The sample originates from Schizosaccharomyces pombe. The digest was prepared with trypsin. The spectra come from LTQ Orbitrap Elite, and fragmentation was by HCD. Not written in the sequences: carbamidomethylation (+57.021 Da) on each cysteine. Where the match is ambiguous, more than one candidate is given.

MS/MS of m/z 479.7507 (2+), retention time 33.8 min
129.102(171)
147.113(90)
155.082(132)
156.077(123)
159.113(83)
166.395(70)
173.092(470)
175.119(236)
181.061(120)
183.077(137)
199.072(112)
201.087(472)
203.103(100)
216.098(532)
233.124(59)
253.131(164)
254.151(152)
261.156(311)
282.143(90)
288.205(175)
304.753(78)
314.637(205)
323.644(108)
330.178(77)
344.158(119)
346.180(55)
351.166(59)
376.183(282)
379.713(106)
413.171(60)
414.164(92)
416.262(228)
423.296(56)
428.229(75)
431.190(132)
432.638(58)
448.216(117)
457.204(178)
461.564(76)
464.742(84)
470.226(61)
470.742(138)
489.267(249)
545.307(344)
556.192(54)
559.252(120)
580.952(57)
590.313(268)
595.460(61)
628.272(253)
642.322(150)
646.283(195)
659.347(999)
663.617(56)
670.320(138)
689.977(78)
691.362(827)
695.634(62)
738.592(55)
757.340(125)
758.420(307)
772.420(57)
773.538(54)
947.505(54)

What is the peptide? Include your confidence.
EAVNEQIR - near certain

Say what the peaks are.
y1+ = 175.119 | y2+ = 288.205 | y3+ = 416.262 | y4+ = 545.307 | y5+ = 659.347 | y5++ = 330.178 | y6+ = 758.420 | y6++ = 379.713 | b2+ = 201.087 | y5-NH3+ = 642.322 | b2-H2O+ = 183.077 | b3-H2O+ = 282.143 | a2+ = 173.092 | parent-H2O++ = 470.742
Probable second peptide in the scan: SQSQQSVTTIDNK (3+), giving y1+ = 147.113 | b2+ = 216.098 | y2+ = 261.156 | y3+ = 376.183 | b4+ = 431.190 | y4+ = 489.267 | b5+ = 559.252 | y5+ = 590.313 | b6+ = 646.283 | y6+ = 691.362